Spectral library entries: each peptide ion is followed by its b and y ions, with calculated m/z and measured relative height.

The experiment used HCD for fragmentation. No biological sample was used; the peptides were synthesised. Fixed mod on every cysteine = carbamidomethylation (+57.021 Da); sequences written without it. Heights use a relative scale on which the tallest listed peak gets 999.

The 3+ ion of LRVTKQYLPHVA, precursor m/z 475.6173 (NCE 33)
189.123 390 y2
270.192 148 b2
326.182 207 y3
363.735 286 b6++
369.261 54 b3
423.235 688 y4
445.266 163 b7++
470.309 199 b4
501.808 197 b8++
598.404 704 b5
618.864 999 b10++
699.382 145 y6
726.462 78 b6
1002.609 69 b8

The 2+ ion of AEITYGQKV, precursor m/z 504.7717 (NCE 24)
118.086 40 y1
201.087 879 b2
246.181 113 y2
297.666 6 y5++
314.171 213 b3
348.190 16 y6++
374.240 21 y3
404.732 252 y7++
415.219 173 b4
431.261 297 y4
446.232 36 b8++
469.253 35 y8++
578.282 76 b5
594.325 466 y5
635.304 11 b6
695.372 999 y6
763.362 50 b7
808.456 978 y7
891.457 40 b8
937.499 45 y8

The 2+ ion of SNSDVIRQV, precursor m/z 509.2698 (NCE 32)
118.086 52 y1
202.082 510 b2
246.145 24 y2
289.114 59 b3
402.246 389 y3
404.141 87 b4
503.210 35 b5
515.330 783 y4
614.398 562 y5
616.294 154 b6
729.425 533 y6
772.395 59 b7
816.457 999 y7
900.453 37 b8

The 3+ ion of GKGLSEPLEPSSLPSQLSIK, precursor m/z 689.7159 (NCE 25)
147.113 25 y1
186.124 21 b2
260.197 10 y2
335.182 38 b7++
347.229 31 y3
356.229 25 b4
386.732 420 y7++
391.724 23 b8++
443.274 56 y8++
456.245 101 b9++
460.313 15 y4
486.790 3 y9++
504.772 28 b10++
548.288 31 b11++
572.304 139 b6
578.832 830 y11++
588.372 11 y5
591.804 64 b12++
643.354 30 y12++
648.346 145 b13++
669.357 26 b7
675.404 38 y6
696.872 4 b14++
748.422 39 y14++
772.456 999 y7
782.441 116 b8
804.417 7 b16++
860.959 5 b17++
885.540 53 y8
904.475 7 b18++
911.483 417 b9
941.512 6 y18++
972.572 79 y9
1059.604 45 y10
1095.568 15 b11
1156.657 149 y11
1182.600 46 b12
1285.700 6 y12
1295.684 55 b13

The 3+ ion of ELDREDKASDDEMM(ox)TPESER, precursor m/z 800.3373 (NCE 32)
175.119 195 y1
243.134 110 b2
309.148 147 y5++
391.194 157 y3
479.235 125 b8++
580.265 140 b10++
617.289 999 y5
637.778 308 b11++
702.300 120 b12++
718.337 540 y6
758.332 286 b6
767.820 191 b13++
865.372 364 y7
886.427 124 b7
957.464 155 b8
996.412 117 y8
1125.455 128 y9
1135.481 79 y19++
1240.482 105 y10
1274.550 100 b11

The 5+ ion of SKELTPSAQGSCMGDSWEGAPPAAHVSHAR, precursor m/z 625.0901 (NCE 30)
173.092 14 b3++
175.119 32 y1
216.134 34 b2
345.177 14 b3
348.190 128 y10+++
389.209 12 y7++
407.719 13 b8++
424.728 9 y8++
458.261 51 b4
470.247 57 y4
473.254 213 y9++
495.916 10 y14+++
500.259 37 b10++
521.781 999 y10++
557.299 54 y11++
559.309 125 b5
563.269 14 y16+++
569.315 42 y5
585.810 347 y12++
650.331 169 y13++
706.374 46 y6
743.393 59 b7
777.411 33 y7
786.887 23 y15++
814.430 32 b8
818.851 25 b16++
848.449 27 y8
872.911 34 y17++
945.501 74 y9
1042.554 39 y10

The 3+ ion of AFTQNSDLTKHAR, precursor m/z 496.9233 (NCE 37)
175.119 368 y1
192.111 67 y3++
219.113 405 b2
246.156 396 y2
256.159 53 y4++
306.682 101 y5++
320.160 54 b3
363.224 224 y6++
383.215 999 y3
420.738 110 y7++
448.219 7 b4
464.254 286 y8++
511.310 513 y4
521.275 471 y9++
585.305 112 y10++
612.358 715 y5
635.829 280 y11++
709.363 19 y12++
725.442 455 y6
840.469 306 y7
927.501 352 y8
1041.544 578 y9
1169.602 21 y10

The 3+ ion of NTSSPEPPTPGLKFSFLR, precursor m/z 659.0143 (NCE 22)
175.119 15 y1
216.098 439 b2
303.130 42 b3
390.162 106 b4
532.816 35 y9++
616.257 23 b6
680.393 490 y12++
744.914 54 y13++
793.440 999 y14++
836.956 310 y15++
880.473 457 y16++
1064.625 12 y9

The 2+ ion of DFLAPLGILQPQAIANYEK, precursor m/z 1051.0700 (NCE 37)
147.113 78 y1
263.103 999 b2
276.155 69 y2
376.187 416 b3
439.219 113 y3
447.224 65 b4
553.262 193 y4
624.299 363 y5
714.382 33 b7
737.383 137 y6
808.420 149 y7
827.466 19 b8
936.479 22 y8
1033.531 638 y9
1161.590 57 y10
1274.674 92 y11
1444.779 31 y13
1654.916 29 y15

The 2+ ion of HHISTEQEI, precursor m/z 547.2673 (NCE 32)
132.102 538 y1
275.125 999 b2
353.169 499 b6++
388.209 856 b3
417.199 483 b7++
475.241 177 b4
481.720 250 b8++
576.289 200 b5
705.331 897 b6
706.325 231 y6
833.390 767 b7
962.433 399 b8

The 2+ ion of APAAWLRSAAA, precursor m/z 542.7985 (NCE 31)
169.097 408 b2
240.134 330 b3
311.171 138 b4
462.756 172 b9++
475.262 140 y5
507.280 565 y10++
588.346 320 y6
774.426 591 y7
845.463 726 y8
916.500 999 y9
1013.553 128 y10

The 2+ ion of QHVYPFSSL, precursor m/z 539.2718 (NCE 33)
110.071 67 imm(H)
132.102 999 y1
219.134 799 y2
266.125 328 b2
306.166 121 y3
313.158 320 b5++
365.193 617 b3
528.257 911 b4
550.287 84 y5
625.309 189 b5
772.378 142 b6